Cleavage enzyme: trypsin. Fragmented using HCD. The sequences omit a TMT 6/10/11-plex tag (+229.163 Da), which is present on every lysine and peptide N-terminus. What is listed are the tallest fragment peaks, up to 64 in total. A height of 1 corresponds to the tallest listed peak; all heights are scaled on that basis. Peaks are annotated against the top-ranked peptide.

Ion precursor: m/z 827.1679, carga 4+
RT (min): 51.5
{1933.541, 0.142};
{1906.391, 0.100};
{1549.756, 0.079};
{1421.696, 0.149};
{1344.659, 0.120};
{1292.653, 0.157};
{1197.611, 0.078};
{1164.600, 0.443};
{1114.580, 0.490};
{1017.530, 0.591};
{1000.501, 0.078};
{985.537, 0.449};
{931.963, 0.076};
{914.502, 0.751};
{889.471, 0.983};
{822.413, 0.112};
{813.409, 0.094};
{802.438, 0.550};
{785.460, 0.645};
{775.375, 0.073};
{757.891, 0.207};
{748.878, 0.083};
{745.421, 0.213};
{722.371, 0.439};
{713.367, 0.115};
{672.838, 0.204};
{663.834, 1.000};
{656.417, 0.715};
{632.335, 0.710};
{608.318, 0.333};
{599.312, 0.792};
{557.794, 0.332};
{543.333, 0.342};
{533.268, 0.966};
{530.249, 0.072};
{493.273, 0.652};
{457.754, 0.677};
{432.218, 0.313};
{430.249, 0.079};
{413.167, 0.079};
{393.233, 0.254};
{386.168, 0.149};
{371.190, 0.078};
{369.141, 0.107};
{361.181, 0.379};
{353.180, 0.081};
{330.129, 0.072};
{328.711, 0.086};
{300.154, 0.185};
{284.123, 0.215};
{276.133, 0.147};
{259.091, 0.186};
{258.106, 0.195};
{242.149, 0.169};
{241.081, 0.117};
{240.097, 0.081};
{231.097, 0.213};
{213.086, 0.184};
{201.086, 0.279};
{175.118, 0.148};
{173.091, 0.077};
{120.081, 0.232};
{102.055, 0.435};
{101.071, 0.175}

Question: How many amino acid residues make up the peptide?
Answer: A total of 28 residues.

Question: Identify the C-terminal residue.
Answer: Arginine (R).

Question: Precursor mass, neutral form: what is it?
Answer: (m/z − 1.00728) × 4 = 3304.642 Da.

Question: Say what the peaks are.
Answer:
- y1 +R, 175.118
- y3 +GE, 361.181
- y4 +A, 432.218
- y5 +T, 533.268
- y6 +V, 632.335
- y7 +L, 745.421
- y8 +G, 802.438
- y9 +S, 889.471
- y10 +Q, 1017.530
- y11 +F, 1164.600
- y12 +Q, 1292.653
- y13 +E, 1421.696
- y14 +Q, 1549.756
- y14^2, 775.375
- y17^2 +AEI, 931.963
- b2 +AE, 430.249
- b3 +I, 543.333
- b4 +I, 656.417
- b5 +E, 785.460
- b6 +E, 914.502
- b7 +A, 985.537
- b8 +E, 1114.580
- b10 +TE, 1344.659
- y10-NH3, 1000.501
- b9-H2O, 1197.611
- internal TA, 173.091
- internal EA, 201.086
- internal ET-H2O, 213.086
- internal ET, 231.097
- internal QE-H2O, 240.097
- internal EE-H2O, 241.081
- internal IQ, 242.149
- internal QE, 258.106
- internal EE, 259.091
- internal QF, 276.133
- internal EVA, 300.154
- internal EEA, 330.129
- internal EIQ-H2O, 353.180
- internal EIQ, 371.190
- internal QEQ, 386.168
- imm Q, 101.071
- imm E, 102.055
- imm F, 120.081

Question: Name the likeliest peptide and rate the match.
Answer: AEIIEEAETEVAEIQEQFQSGLVTAGER [highly likely]

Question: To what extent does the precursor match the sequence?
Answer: Error in ppm: -2.7 (calculated m/z 827.1701).

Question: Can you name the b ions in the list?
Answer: b2, b3, b4, b5, b6, b7, b8 and b10.